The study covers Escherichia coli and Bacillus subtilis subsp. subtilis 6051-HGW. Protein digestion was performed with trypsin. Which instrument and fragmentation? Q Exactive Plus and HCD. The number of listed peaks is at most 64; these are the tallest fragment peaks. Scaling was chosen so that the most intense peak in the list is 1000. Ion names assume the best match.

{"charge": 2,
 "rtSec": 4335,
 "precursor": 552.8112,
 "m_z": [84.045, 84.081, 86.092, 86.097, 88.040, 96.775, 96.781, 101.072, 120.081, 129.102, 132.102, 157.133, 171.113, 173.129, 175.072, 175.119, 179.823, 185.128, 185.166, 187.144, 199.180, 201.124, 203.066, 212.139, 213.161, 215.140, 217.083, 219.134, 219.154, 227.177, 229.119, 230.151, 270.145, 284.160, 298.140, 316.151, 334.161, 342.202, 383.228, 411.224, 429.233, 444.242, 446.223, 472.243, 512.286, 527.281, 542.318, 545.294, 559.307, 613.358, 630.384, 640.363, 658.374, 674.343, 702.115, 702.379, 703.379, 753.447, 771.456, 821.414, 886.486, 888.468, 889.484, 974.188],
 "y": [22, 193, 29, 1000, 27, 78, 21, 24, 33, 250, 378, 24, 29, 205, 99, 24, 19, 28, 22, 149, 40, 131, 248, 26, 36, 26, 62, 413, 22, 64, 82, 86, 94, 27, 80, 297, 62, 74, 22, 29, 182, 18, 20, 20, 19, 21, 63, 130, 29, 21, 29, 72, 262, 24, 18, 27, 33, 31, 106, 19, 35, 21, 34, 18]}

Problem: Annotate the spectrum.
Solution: 132.10 -> y1 +I, 219.13 -> y2 +S, 334.16 -> y3 +D, 230.15 -> b2 +TK, 446.22 -> b4 +SE, 545.29 -> b5 +V, 658.37 -> b6 +L, 771.46 -> b7 +I, 886.49 -> b8 +D, 201.12 -> y2-H2O, 316.15 -> y3-H2O, 429.23 -> y4-H2O, 542.32 -> y5-H2O, 212.14 -> b2-H2O, 527.28 -> b5-H2O, 640.36 -> b6-H2O, 753.45 -> b7-H2O, 630.38 -> a6, 175.07 -> internal DS-CO, 185.17 -> internal VL-CO, 199.18 -> internal LI-CO, 203.07 -> internal DS, 213.16 -> internal VL, 217.08 -> internal SE, 227.18 -> internal LI, 229.12 -> internal EV, 342.20 -> internal EVL, 444.24 -> internal KSEV, 84.05 -> imm(E-H2O), 84.08 -> imm(K-NH3), 86.10 -> imm(L/I), 88.04 -> imm(D)

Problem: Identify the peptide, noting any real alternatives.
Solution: TKSEVLIDSI [99%]

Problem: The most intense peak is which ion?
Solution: At m/z 86.097 the ion is imm(L/I), which denotes the immonium ion of leucine or isoleucine.

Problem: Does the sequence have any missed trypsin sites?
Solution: 1, located after K2.

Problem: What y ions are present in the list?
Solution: y1, y2 and y3.

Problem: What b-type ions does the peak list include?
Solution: b2, b4, b5, b6, b7 and b8.